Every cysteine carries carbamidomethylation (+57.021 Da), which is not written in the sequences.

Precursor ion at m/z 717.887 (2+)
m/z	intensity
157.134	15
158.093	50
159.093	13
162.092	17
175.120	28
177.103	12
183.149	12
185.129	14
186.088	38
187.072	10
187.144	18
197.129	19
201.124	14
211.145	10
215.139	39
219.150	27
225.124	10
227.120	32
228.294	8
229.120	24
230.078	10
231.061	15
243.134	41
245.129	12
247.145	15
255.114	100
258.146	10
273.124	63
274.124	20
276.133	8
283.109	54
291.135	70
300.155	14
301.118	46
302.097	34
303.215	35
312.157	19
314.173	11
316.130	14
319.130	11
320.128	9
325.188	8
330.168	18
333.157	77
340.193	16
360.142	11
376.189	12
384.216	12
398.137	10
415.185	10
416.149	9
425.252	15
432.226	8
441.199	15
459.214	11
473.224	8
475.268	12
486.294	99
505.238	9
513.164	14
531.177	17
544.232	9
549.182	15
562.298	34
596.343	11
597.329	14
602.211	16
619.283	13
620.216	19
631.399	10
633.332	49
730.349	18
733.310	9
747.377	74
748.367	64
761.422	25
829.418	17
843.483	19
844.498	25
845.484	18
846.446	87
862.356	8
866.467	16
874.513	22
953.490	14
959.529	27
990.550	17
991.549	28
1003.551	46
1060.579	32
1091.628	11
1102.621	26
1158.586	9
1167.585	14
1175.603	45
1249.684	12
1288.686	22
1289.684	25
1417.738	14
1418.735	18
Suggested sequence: NAFVEIFQPLEK
Confidence in the match: 99%
Other contenders: none found
Theoretical neutral mass: 1433.7555 Da; Intensity explained: 19%; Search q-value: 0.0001; Source protein: Peptidase M3A/M3B catalytic domain-containing protein (A0A8R1WQU7)
Assigned peaks: 486.294 = y4 | 761.422 = y6 | 874.513 = y7 | 1003.551 = y8 | 1102.621 = y9 | 1249.684 = y10 | 186.088 = b2 | 333.157 = b3 | 432.226 = b4 | 258.146 = y2-18 | 596.343 = y5-18 | 597.329 = y5-17 | 316.130 = b3-17 | 158.093 = a2

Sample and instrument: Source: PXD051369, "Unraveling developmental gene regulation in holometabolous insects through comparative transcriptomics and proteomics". In terms of species, the sample is from Bombyx mori. Experimental condition: material: whole animal; time: pupa, day 3 post-pupation; stage: pupa. The protease here was trypsin. Instrument: Orbitrap Exploris 480, HCD.